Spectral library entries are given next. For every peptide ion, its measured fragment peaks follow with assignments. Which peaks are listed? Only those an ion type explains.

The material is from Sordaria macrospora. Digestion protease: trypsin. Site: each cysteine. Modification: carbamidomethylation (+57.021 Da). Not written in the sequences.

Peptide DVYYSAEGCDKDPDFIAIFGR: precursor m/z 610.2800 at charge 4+
[175.119,8] <y1>
[185.128,5] <internal-IA>
[187.108,57] <a2>
[213.087,10] <internal-DP>
[215.102,17] <b2>
[223.108,1] <internal-YS-CO>
[232.141,6] <y2>
[233.092,1] <internal-YS-H2O>
[251.104,1] <internal-YS>
[288.118,1] <internal-SAE>
[299.139,18] <internal-YY-CO>
[327.133,6] <internal-YY>
[345.141,1] <internal-SAEG>
[360.155,4] <b3-H2O>
[362.181,7] <y3-NH3>
[378.165,13] <b3>
[379.210,44] <y3>
[396.154,1] <internal-YYS-H2O>
[414.166,1] <internal-YYS>
[456.208,2] <internal-DKDP>
[492.293,42] <y4>
[541.231,2] <b4>
[563.330,100] <y5>
[676.412,14] <y6>
[823.480,6] <y7>
[949.448,3] <y17 2+>
[1035.564,17] <y9>
[1150.571,3] <y10>
[1385.518,2] <b12-H2O>
[1403.538,6] <b12>
[1615.605,5] <b14>
Reliability: firm, 99%